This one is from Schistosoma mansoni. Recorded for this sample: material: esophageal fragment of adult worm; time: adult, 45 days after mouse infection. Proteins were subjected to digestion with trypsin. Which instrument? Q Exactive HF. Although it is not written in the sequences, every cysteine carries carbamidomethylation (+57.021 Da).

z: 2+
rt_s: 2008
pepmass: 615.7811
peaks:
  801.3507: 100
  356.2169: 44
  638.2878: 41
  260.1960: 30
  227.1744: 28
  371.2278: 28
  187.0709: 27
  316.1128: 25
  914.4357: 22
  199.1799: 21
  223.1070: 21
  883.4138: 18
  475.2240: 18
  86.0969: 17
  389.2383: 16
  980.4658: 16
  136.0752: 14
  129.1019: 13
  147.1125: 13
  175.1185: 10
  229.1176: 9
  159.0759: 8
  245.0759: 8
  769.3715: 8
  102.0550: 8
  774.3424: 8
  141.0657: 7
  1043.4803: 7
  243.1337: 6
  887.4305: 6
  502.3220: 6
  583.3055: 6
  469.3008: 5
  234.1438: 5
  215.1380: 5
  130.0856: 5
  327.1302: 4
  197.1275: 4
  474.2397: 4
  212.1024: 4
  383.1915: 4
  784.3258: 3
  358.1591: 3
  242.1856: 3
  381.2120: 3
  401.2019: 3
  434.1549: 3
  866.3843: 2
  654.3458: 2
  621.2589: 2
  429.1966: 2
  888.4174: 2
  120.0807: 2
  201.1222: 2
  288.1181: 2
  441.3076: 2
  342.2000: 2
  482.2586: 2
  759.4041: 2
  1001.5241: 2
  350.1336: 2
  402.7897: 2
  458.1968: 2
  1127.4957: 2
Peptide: SYPNDATTFSK, strong, 90%
Modifications: none
Chemical formula: C54H79N13O20
Matched intensity: 18%
Bonds covered: 9 of 10
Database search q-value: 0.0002
Fragment matches: 120.0807 is immonium F; 129.1019 is y1-H2O+; 130.0856 is y1-NH3+; 136.0752 is immonium Y; 147.1125 is y1+; 223.1070 is a2+; 234.1438 is y2+; 381.2120 is y3+; 482.2586 is y4+; 583.3055 is y5+; 654.3458 is y6+; 769.3715 is y7+; 866.3843 is y8-NH3+; 883.4138 is y8+; 980.4658 is y9+
Apparently also in the isolation window: ADEIYYGNER, 2+, precursor 615.27. Ions: 175.1185 is y1+; 187.0709 is b2+; 316.1128 is b3+; 429.1966 is b4+; 475.2240 is y4+; 638.2878 is y5+; 801.3507 is y6+; 914.4357 is y7+; 1043.4803 is y8+